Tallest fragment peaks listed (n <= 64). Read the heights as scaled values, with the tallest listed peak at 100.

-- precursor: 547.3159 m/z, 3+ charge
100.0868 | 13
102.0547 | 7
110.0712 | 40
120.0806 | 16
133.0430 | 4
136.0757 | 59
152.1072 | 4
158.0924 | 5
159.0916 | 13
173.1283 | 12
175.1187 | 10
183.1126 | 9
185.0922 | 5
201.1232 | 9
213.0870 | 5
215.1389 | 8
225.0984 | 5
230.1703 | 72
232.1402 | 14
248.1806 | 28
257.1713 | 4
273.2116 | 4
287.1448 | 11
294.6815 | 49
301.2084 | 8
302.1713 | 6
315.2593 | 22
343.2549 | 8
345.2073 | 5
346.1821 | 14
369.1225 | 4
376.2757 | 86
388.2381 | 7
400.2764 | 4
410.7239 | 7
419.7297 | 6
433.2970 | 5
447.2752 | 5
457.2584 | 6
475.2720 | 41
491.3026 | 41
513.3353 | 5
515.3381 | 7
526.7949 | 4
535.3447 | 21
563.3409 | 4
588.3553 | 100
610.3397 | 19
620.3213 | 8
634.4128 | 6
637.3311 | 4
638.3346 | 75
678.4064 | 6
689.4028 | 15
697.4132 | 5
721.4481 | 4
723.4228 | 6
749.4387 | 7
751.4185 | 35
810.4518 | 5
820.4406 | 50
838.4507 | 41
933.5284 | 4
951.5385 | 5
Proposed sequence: [TMT6plex]-ASSYLSLTPDK[TMT6plex]
Est. probability: 99%
PTMs: a TMT 6/10/11-plex tag on the N-terminus and a TMT 6/10/11-plex tag on K11
Calculated mass: 1638.9234 Da
Cleavages seen: 10 of 10
Precursor neutral mass: 1638.926 Da
Cleavage: one end was not made by the enzyme
Residues the ladder does not order: none
Annotation: 588.3553 [y3], 376.2757 [y1], 638.3346 [b4], 230.1703 [intact tag], 136.0757 [imm Y], 820.4406 [b6-18], 294.6815 [y3^2+], 838.4507 [b6], 491.3026 [y2], 475.2720 [b3], 751.4185 [b5], 610.3397 [a4], 689.4028 [y4], 173.1283 [LS-28 internal], 201.1232 [LS internal], 183.1126 [LS-18 internal], 301.2084 [b1], 620.3213 [b4-18], 215.1389 [LT internal], 388.2381 [b2], 302.1713 [SLT internal], 723.4228 [a5], 457.2584 [b3-18], 345.2073 [y4^2+], 951.5385 [b7], 447.2752 [a3], 185.0922 [PD-28 internal], 810.4518 [a6], 213.0870 [PD internal], 933.5284 [b7-18], 273.2116 [a1]

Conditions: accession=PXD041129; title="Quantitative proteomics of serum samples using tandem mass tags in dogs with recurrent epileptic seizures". Taxon: Canis lupus. Serum proteins reduced, alkylated, acetone precipitated, trypsin digested, TMT six-plex labeled, combined with internal standard pool; nanoLC C18 120 min gradient, Q Exactive Plus DDA Top8. Conditions of this sample: material: serum. Digestion was done with trypsin.